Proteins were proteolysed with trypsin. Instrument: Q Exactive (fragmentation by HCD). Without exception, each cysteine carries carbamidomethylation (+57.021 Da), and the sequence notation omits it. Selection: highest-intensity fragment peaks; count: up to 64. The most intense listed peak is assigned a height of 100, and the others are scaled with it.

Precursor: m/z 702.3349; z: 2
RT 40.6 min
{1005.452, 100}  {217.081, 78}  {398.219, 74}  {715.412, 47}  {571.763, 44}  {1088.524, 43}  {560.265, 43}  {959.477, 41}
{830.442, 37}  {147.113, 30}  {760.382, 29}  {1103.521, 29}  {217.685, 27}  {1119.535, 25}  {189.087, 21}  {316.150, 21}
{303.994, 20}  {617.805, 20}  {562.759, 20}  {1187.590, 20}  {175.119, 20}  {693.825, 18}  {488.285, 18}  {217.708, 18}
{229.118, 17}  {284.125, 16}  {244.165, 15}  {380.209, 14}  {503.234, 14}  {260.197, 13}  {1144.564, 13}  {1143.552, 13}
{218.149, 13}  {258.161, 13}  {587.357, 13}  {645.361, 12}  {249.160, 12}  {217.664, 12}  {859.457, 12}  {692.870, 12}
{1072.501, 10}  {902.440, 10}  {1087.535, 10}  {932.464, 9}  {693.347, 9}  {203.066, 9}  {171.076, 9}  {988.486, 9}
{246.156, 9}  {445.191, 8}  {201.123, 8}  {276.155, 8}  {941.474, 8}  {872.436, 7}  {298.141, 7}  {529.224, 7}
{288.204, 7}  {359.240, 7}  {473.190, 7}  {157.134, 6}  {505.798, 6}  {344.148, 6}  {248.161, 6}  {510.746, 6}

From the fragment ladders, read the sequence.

In neutral form, the 2+ precursor at m/z 702.3349 has a mass of 1402.655 Da.

y ions, from the C-terminus, starting at water plus a proton (19.018):
y1 175.119: +156.101 = R
y2 246.156: +71.037 = A
y3 359.240: +113.084 = L/I
y4 488.285: +129.045 = E
y5 587.357: +99.072 = V
y 715.412: +128.055 = a gap, perhaps Q, or A + G
y 830.442: +115.030 = perhaps D
y 959.477: +129.035 = E
y 1088.524: +129.047 = E
y 1187.590: +99.066 = V
What remains between the final y ion and the whole peptide (MH+)? 216.07 = a gap, perhaps D + T, or E + S

Take a proton (1.007) as the start and read the b series from the N-terminus:
b2 217.081: +216.074 = a gap, perhaps D + T, or E + S
b3 316.150: +99.069 = V
b4 445.191: +129.041 = E

Sequence with mass gaps: [216.074]VEE[115.030][128.055]VELAR. Each L may be isoleucine.

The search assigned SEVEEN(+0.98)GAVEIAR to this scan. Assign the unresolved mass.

Gap 216.074 -> SE (216.075)
Gap 115.030 -> N(+0.98) (115.027)
Gap 128.055 -> GA (128.059)
Peptide mass: 1402.658 Da (calculated).

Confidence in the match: 0.99
Identified fragments: y1 at 175.119; a2 at 189.087; b2 at 217.081; y2 at 246.156; b3-18 at 298.141; b3 at 316.150; y3 at 359.240; b4 at 445.191; int VEEN(+0.98) at 473.190; y4 at 488.285; y5 at 587.357; precursor-17(2+) at 693.825; y7 at 715.412; y8 at 830.442; y9-18 at 941.474; y9 at 959.477; y10 at 1088.524; y11 at 1187.590